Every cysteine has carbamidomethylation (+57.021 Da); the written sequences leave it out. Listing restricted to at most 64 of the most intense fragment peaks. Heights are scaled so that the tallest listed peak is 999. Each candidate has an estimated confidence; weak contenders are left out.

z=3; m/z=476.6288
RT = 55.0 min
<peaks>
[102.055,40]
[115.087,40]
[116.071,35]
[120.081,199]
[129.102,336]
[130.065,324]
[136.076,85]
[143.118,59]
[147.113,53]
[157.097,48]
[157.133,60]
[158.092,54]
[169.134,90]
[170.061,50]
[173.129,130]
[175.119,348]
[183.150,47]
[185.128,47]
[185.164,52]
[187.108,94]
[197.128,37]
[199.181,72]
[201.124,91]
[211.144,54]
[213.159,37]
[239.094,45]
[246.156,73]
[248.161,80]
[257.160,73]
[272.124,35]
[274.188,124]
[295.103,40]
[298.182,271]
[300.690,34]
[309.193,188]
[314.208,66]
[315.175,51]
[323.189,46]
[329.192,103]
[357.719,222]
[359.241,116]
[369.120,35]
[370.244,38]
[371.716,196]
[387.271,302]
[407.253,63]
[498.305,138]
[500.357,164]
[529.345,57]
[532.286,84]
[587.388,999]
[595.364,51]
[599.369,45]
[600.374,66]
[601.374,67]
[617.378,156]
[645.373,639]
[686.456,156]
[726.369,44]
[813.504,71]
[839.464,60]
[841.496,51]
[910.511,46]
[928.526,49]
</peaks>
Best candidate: LLRDFPVSLLVR, 0.99
Modifications: none; Calculated monoisotopic mass: 1426.8660 Da; Share of listed intensity explained: 60%; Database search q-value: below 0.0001; Protein: Maltooligosyl trehalose synthase ((1, 4)-alpha-D-glucan 1-alpha-D-glucosylmutase) (treY, Q0RNX0); Position in protein: 803-814; Protein's organism: Frankia alni
Fragment assignments: [(120.081, "F immonium"), (158.092, "y_1-NH3"), (169.134, "internal-PV-CO"), (173.129, "internal-SL-CO"), (175.119, "y_1"), (185.164, "internal-LV-CO"), (187.108, "internal-VS"), (197.128, "internal-PV"), (199.181, "a_2"), (201.124, "internal-SL"), (213.159, "internal-LV"), (257.160, "y_2-NH3"), (274.188, "y_2"), (314.208, "internal-SLL"), (323.189, "b_5++"), (370.244, "y_3-NH3"), (371.716, "b_6++"), (387.271, "y_3"), (498.305, "b_4"), (500.357, "y_4"), (532.286, "internal-LRDF"), (587.388, "y_5"), (617.378, "a_5"), (645.373, "b_5"), (686.456, "y_6"), (813.504, "a_7"), (841.496, "b_7"), (910.511, "b_8-H2O"), (928.526, "b_8")]

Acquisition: The origin of the sample is Frankia alni ACN14a. Recorded for this sample: strain: ACN14a. Digested with trypsin. Acquisition instrument: Q Exactive.